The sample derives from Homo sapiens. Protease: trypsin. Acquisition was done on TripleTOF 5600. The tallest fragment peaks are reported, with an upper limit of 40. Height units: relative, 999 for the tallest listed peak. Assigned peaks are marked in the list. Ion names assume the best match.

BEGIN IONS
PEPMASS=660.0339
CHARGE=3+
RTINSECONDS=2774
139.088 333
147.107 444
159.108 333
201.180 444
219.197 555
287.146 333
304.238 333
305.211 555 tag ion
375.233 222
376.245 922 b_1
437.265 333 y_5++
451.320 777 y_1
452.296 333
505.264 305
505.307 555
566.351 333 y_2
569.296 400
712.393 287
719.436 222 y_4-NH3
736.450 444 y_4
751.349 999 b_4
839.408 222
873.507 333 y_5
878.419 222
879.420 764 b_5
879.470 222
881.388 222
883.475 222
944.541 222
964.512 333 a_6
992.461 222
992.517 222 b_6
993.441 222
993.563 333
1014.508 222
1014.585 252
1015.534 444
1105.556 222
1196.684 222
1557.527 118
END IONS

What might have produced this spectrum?
(itraq8)-AEMDQILHGLDK(itraq8) (very strong, 99%)

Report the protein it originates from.
Argininosuccinate lyase (ASL, P04424), residues 58 to 69.

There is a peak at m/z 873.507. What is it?
mz=873.507; ion=y_5; description=the last 5 residues (HGLDK), charge 1+

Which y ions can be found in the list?
y1, y2, y4 and y5.

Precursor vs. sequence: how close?
Theoretical m/z = 660.0344, thus error = -0.8 ppm.